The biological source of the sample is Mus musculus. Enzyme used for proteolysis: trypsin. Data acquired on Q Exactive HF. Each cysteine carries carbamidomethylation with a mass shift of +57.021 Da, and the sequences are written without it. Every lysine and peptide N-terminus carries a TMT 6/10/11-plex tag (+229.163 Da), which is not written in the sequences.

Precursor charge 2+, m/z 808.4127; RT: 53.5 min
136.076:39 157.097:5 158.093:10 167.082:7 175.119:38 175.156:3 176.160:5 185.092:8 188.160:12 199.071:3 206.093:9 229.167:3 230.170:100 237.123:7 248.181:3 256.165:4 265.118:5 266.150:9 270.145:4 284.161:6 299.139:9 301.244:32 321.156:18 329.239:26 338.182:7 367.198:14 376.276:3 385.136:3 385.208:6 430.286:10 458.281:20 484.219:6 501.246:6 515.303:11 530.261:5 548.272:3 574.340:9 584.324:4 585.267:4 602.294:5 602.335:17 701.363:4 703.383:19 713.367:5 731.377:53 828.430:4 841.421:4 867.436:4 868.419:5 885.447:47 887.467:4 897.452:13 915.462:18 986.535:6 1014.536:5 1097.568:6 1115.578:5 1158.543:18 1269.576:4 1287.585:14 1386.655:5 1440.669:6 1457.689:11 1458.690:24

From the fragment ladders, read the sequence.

A neutral mass of 1614.811 Da follows from the precursor at m/z 808.4127 with charge 2+.

The y-ion series, read from the C-terminus, with a start of 19.018 (water plus a proton):
y1 175.119: +156.101 = R
y2 338.182: +163.063 = Y
y3 501.246: +163.064 = Y
y4 602.294: +101.048 = T
y5 701.363: +99.069 = V
y7 885.447: +184.084 = a gap that fits P + S (order open)
y? 1158.543: +273.096 = a gap that fits C(+57.02) + L/I, or S + W (order open)
y? 1287.585: +129.042 = E
MH+ - last y ion: 328.23 = V with the terminal +229.16

Series: b; read from: N-terminus; start: a proton (1.007):
b1 329.239: +328.232 = V with the terminal +229.16
b2 458.281: +129.042 = E
b3 515.303: +57.022 = G
b4 602.335: +87.032 = S
b5 731.377: +129.042 = E
b6 828.430: +97.053 = P
b7 915.462: +87.032 = S
b8 1014.536: +99.074 = V
b9 1115.578: +101.042 = T
Interval from the last b ion to the full peptide (MH+ less H2O): 482.23 = a stretch of undetermined residues

Answer: the peptide is VEGSEPSVTYYR, with calculated mass 1614.809 Da.

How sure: secure
Fragment annotation: y1 at 175.119, y2 at 338.182, y3 at 501.246, y4 at 602.294, y5 at 701.363, y7 at 885.447, y10 at 1158.543, y11 at 1287.585, b1 at 329.239, b2 at 458.281, b3 at 515.303, b4 at 602.335, b5 at 731.377, b6 at 828.430, b7 at 915.462, b8 at 1014.536, b9 at 1115.578, y1-NH3 at 158.093, y2-NH3 at 321.156, y3-NH3 at 484.219, y4-NH3 at 585.267, y7-H2O at 867.436, y7-NH3 at 868.419, y11-H2O at 1269.576, b4-H2O at 584.324, b5-H2O at 713.367, b7-H2O at 897.452, b9-H2O at 1097.568, a1 at 301.244, a2 at 430.286, a4 at 574.340, a5 at 703.383, a7 at 887.467, a8 at 986.535, int. PS-CO at 157.097, int. PS-H2O at 167.082, int. PS at 185.092, int. TY-CO at 237.123, int. TY at 265.118, int. PSV-H2O at 266.150, int. PSV at 284.161, int. PSVT at 385.208, int. PSVTY at 548.272, Y immonium at 136.076, whole tag at 230.170